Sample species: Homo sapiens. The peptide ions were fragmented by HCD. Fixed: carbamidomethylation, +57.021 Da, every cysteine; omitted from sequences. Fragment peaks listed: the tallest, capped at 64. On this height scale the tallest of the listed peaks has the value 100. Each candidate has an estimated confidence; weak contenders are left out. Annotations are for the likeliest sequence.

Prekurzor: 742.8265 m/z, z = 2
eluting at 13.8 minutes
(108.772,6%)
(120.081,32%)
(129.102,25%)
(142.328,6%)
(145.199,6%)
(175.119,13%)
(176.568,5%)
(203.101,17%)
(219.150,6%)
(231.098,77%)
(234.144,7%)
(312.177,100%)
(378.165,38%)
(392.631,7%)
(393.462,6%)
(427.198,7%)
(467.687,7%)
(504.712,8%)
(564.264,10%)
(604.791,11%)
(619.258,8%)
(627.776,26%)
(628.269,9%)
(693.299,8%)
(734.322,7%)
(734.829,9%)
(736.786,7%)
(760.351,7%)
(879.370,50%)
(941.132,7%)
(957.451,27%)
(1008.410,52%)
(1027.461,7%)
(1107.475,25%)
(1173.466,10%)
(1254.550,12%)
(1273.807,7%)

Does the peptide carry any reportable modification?
No.

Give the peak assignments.
y2 312.177; b2 231.098; y8 1008.410; y7 879.370; b3 378.165; immonium F 120.081; y10²⁺ 627.776; y9 1107.475; a2 203.101; y1 175.119; y10 1254.550; y4 564.264; b10 1173.466; y10-NH3²⁺ 619.258; y8²⁺ 504.712; y5 693.299; y3 427.198

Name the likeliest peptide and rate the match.
TEFVEGEEHDHR (confidence 99%)

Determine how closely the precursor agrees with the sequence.
Error in ppm: +3.8 (calculated m/z 742.8237).